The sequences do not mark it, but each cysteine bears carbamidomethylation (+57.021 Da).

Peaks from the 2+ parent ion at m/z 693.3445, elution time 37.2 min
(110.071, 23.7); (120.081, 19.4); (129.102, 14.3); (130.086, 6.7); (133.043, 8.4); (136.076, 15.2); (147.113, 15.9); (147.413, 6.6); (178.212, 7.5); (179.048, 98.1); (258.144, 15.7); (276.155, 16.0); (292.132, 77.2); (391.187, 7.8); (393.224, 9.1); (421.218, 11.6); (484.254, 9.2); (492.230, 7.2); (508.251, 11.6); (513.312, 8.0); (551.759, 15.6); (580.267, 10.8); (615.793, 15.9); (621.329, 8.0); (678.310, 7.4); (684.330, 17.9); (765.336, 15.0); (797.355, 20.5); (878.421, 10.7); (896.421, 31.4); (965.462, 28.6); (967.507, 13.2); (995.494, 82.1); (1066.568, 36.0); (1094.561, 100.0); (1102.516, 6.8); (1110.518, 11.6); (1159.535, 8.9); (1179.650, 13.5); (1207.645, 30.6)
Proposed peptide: FAYGRSDVVVLC
Probability: 0.90
Modified residues: only the fixed ones | Formula: C62H96N16O18S | Monoisotopic mass: 1384.6809 Da | Mass error: -4.7 ppm | Explained intensity: 64% | Cleavages seen: 5 of 11 | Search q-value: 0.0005 | Observed mass: 1384.674 Da | Peptide ends: one end was not made by the enzyme | Residues the ladder does not order: F1-D7
Assignments:
1094.56: b(10)
179.05: y(1)
995.49: b(9)
292.13: y(2)
1066.57: a(10)
896.42: b(8)
1207.65: b(11)
797.36: b(7)
120.08: Imm-F
136.08: Imm-Y
1179.65: a(11)
967.51: a(9)
878.42: b(8)-H2O
133.04: Imm-C(cam)

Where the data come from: The sample: run type: standard; material: synthetic tryptic peptide pool. Setup: Orbitrap Fusion ETD, HCD. The peptides are synthetic standards.